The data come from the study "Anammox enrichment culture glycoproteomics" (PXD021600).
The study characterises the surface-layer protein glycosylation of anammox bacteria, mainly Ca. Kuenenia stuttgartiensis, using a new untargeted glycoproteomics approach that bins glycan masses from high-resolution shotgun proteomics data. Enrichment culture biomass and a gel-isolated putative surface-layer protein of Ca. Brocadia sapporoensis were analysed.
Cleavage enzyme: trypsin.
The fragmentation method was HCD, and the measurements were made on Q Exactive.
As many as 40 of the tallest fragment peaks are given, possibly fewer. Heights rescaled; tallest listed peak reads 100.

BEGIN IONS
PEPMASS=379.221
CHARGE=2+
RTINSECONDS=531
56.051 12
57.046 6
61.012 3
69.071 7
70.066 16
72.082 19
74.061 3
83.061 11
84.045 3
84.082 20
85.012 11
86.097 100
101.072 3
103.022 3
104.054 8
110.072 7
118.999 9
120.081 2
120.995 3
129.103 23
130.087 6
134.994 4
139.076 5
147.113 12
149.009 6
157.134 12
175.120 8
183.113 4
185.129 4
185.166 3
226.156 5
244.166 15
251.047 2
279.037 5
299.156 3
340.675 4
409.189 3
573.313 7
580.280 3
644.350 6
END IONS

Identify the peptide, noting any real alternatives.
- IAGNLNR, fairly confident, 95%

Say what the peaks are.
L/I immonium = 86.097, a(2) = 157.134, y(1) = 175.120, b(2) = 185.129, y(5) = 573.313, y(6) = 644.350

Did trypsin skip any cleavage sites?
Count: 0.

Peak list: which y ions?
y1, y5 and y6.

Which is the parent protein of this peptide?
DevR family CRISPR-associated autoregulator (KSMBR1_0479, Q1Q4B5, Kuenenia stuttgartiensis), residues 287 to 293 (not unique: other genes encoding it, 1).

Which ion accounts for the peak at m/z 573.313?
m/z 573.313 represents y(5), namely the last 5 residues (GNLNR), charge 1+.